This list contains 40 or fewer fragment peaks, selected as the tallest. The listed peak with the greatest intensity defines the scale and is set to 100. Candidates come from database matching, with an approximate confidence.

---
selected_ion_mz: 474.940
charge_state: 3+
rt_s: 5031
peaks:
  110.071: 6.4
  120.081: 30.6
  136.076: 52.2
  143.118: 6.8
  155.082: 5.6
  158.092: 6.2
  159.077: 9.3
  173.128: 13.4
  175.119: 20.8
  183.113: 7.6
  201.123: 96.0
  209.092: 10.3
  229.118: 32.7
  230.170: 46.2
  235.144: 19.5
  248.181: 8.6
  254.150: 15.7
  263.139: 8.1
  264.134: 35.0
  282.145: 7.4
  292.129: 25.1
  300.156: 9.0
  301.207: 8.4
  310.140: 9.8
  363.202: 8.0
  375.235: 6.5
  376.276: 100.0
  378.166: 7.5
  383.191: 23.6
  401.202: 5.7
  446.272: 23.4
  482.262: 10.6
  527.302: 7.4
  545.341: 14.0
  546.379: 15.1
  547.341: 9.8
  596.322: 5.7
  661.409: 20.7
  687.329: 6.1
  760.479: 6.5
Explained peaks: 376.276: y1 +K(tmt), 546.379: y3 +AV, 661.409: y4 +D, 760.479: y5 +V, 229.118: b2 +DL, 300.156: b3 +A, 401.202: b4 +T, 282.145: b3-H2O, 383.191: b4-H2O, 482.262: b5-H2O, 201.123: a2, 235.144: internal VY-CO, 263.139: internal VY, 378.166: internal YVD, 136.076: Y immonium, 230.170: tag ion
Peptide: DLATVYVDAVK(tmt)
Estimated probability: 99%
PTMs: a TMT 6/10/11-plex tag on K11; Explained intensity: 61%; Backbone bonds with an ion: 7 of 10; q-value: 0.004; Taxon: Canis lupus; Neutral mass: 1421.798 Da; Order not shown by the fragments: D1-L2, V5-Y6, A9-V10

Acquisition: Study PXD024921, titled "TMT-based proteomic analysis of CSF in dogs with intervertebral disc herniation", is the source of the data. The sample was prepared from Canis lupus familiaris. Conditions of this sample: material: cerebrospinal fluid; multiplexed groups: intervertebral disc herniation and healthy control, with pooled internal standard. The protein sample was treated with trypsin for digestion. The experiment used Q Exactive Plus as its mass spectrometer.